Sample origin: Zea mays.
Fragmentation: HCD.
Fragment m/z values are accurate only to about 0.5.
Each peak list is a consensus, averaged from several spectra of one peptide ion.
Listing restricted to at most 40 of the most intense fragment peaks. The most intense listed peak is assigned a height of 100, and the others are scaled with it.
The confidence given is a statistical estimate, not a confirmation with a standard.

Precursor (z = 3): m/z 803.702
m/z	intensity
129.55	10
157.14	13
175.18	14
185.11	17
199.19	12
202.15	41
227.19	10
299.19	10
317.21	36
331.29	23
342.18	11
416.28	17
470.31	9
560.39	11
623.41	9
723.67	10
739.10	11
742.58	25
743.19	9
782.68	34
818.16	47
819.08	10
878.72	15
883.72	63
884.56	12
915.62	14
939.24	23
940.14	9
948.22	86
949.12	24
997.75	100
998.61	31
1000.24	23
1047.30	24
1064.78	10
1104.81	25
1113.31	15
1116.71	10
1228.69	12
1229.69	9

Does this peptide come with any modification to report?
Yes. To be listed: carbamidomethylation on C10.

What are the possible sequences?
NSDVVEMASC(+57.02)APLFVNDNDRR
Certainty: almost certain

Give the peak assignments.
997.75,y17++
948.22,y16++
883.72,y15++
818.16,y14++
202.15,b2
317.21,b3
782.68,y13++
1104.81,y19++
1047.30,y18++
331.29,y2
416.28,b4
185.11,b2-NH3
175.18,y1
157.14,y1-H2O
1228.69,y10-NH3
739.10,y12++
560.39,y4
299.19,b3-H2O
1229.69,y10-NH3 13C
623.41,y10++

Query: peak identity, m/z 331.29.
That peak, m/z 331.29, is y2: the last 2 residues (RR), charge 1+.

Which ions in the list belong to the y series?
y1, y2, y4, y10, y12, y13, y14, y15, y16, y17, y18 and y19.

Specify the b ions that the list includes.
b2, b3 and b4.

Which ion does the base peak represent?
The ion y17++ gives the peak at m/z 997.75; it corresponds to the last 17 residues (VEMASCAPLFVNDNDRR), charge 2+.